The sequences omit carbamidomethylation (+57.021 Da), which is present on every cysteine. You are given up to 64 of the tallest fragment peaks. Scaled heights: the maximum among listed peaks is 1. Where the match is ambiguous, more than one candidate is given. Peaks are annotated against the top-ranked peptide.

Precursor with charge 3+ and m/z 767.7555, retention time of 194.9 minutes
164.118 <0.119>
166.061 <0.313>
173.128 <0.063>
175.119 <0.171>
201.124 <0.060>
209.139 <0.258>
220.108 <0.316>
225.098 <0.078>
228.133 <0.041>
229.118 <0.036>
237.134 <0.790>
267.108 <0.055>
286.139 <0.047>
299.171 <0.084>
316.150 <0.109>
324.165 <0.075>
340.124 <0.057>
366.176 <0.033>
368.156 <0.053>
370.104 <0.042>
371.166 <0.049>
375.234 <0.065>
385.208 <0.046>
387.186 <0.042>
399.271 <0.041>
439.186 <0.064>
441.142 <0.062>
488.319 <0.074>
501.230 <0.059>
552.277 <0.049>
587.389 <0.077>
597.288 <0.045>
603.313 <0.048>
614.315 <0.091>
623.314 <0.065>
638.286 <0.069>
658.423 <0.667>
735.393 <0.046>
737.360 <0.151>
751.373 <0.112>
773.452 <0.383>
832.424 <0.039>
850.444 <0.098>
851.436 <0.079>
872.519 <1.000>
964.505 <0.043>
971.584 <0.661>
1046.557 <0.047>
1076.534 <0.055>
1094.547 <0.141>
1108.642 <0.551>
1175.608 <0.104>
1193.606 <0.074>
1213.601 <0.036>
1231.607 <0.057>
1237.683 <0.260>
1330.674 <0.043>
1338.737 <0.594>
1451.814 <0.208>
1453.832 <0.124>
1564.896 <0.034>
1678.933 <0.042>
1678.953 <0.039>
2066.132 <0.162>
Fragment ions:
  872.519 y8
  237.134 b2
  658.423 y6
  971.584 y9
  1338.737 y12
  1108.642 y10
  773.452 y7
  1237.683 y11
  209.139 a2
  1451.814 y13
  175.119 y1
  737.360 b7
  316.150 int SDL
  1175.608 b11-H2O
  850.444 b8
  299.171 int LAN
  225.098 int HS
  587.389 y5
  324.165 b3
  488.319 y4
  1193.606 b11
  375.234 y3
  623.314 b6
  439.186 b4
  173.128 int LS-CO
  201.124 int LS
  340.124 int HSD
  267.108 int EH
  368.156 int TEH
  552.277 b5
  1046.557 b10-H2O
  286.139 int VDA
  385.208 int VVDA
  1330.674 b12
  387.186 int SDLA
  228.133 int NL
  832.424 b8-H2O
  1678.953 y15
  229.118 int DL
  1564.896 y14
  366.176 int EHV
Call: VHSDLANLLTEHVVDAVLSIR 99%
Modified residues: none
Molecular formula: C101H169N29O32
Bonds covered: 18 of 20
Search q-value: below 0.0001
Species: Schistosoma mansoni
Neutral mass: 2300.245 Da
Order taken from the database: V1-H2, S19-I20

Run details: Origin (species): Schistosoma mansoni. Recorded for this sample: material: male head; time: adult, 45 days after mouse infection; sex: male. Proteins were digested with trypsin.